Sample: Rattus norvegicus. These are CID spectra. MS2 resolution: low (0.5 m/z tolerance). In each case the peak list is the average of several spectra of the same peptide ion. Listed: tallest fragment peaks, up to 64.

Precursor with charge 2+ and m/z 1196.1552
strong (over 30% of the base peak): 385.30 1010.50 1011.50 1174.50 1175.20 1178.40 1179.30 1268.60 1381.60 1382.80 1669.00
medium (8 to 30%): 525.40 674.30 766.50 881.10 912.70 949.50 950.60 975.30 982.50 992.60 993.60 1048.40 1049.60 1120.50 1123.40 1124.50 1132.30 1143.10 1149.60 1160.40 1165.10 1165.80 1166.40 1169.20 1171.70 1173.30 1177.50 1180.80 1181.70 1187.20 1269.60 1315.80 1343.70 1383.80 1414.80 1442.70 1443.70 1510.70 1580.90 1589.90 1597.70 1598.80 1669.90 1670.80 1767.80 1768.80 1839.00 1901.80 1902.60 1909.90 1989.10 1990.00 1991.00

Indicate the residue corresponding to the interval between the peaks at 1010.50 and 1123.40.
They sit 112.90 apart, and that matches leucine or isoleucine (L/I) (residue mass 113.08).

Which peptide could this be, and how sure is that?
LRDPAAVASELGYVFQAITLTR (confidence 99%)

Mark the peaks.
385.30 is b3; 525.40 is a5; 674.30 is y6; 766.50 is a8; 949.50 is y8; 950.60 is y8 13C; 982.50 is a10; 992.60 is b10-H2O; 1010.50 is b10; 1011.50 is b10 13C; 1048.40 is y9; 1049.60 is y9 13C; 1123.40 is b11; 1124.50 is b11 13C; 1180.80 is b12; 1187.20 is precursor-H2O^2; 1268.60 is y11; 1269.60 is y11 13C; 1343.70 is b13; 1381.60 is y12; 1442.70 is b14; 1443.70 is b14 13C; 1510.70 is y13; 1589.90 is b15; 1597.70 is y14; 1598.80 is y14 13C; 1669.00 is y15; 1669.90 is y15 13C; 1767.80 is y16; 1768.80 is y16 13C; 1839.00 is y17; 1901.80 is b18; 1909.90 is y18; 1989.10 is y19-H2O; 1990.00 is y19-NH3; 1991.00 is y19-NH3 13C

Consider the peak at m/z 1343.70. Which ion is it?
The ion at m/z 1343.70 is b13, corresponding to the first 13 residues (LRDPAAVASELGY), charge 1+.

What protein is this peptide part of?
Uroporphyrinogen decarboxylase (Urod, P32362), residues 118 to 139.

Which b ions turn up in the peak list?
b3, b10, b11, b12, b13, b14, b15 and b18.